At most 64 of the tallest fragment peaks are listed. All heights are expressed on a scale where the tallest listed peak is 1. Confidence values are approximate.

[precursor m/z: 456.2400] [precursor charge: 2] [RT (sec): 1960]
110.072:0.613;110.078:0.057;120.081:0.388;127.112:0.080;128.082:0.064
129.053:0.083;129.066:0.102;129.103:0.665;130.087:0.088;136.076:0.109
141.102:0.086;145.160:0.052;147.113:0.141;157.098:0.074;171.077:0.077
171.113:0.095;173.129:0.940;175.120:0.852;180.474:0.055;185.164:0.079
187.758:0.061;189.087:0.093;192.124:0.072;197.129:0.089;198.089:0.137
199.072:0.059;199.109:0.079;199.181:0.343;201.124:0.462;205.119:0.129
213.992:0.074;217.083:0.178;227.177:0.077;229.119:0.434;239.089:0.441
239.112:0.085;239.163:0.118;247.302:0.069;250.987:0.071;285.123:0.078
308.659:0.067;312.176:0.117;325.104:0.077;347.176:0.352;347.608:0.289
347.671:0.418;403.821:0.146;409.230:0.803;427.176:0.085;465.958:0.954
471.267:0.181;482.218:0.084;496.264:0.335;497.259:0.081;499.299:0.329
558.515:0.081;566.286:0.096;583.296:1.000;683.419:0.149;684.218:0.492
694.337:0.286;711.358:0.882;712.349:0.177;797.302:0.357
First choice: SIQSSPHR
Confidence in the match: 99%
Modified residues: none
Chemical formula: C37H62N14O13
Calculated mass: 910.4621 Da
Matched intensity: 43%
Protein: Diphthine methyltransferase (DPH7, Q9BTV6)
Location: 244-251
Species: Homo sapiens
What each peak is: 175.120 [y1] | 312.176 [y2] | 409.230 [y3] | 496.264 [y4] | 583.296 [y5] | 711.358 [y6] | 201.124 [b2] | 347.176 [y6-H2O^2] | 347.671 [y6-NH3^2] | 173.129 [a2] | 110.072 [Imm-H]

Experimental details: Species sampled: Homo sapiens. The experiment used HCD for fragmentation.